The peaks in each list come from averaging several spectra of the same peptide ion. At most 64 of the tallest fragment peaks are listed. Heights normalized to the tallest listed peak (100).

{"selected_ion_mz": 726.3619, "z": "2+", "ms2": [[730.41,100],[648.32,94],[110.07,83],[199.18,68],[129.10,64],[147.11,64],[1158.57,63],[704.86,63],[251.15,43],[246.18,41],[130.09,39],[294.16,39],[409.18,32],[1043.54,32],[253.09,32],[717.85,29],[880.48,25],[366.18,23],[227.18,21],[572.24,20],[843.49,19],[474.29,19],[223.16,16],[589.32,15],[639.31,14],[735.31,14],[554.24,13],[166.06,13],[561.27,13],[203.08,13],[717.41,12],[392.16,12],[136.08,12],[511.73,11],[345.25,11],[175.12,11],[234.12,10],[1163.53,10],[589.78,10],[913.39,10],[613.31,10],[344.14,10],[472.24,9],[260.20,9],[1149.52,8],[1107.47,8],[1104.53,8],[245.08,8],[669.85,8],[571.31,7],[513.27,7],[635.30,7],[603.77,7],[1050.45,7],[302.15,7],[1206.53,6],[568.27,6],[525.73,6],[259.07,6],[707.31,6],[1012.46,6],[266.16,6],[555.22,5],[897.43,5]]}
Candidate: [Carbamyl]-LHDYYKDEVVK, probability 99%
Taxon: Escherichia coli
Residues the ladder does not order: none
Peak annotations: 648.32: y10^2; 110.07: imm. H; 129.10: a1; 147.11: y1; 1158.57: y9; 246.18: y2; 130.09: y1-NH3; 294.16: b2; 409.18: b3; 1043.54: y8; 253.09: internal HD; 717.85: precursor-NH3^2; 880.48: y7; 572.24: b4; 474.29: y4; 589.32: y5; 639.31: y10-H2O^2; 735.31: b5; 554.24: b8^2; 717.41: y6; 136.08: imm. Y; 345.25: y3; 344.14: internal DEV; 472.24: internal KDEV; 1107.47: b8; 245.08: internal DE; 571.31: y5-H2O; 513.27: y8-H2O^2; 603.77: b9^2; 1206.53: b9; 707.31: a5; 266.16: a2

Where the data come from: Species sampled: Escherichia coli. Precursors were fragmented using HCD.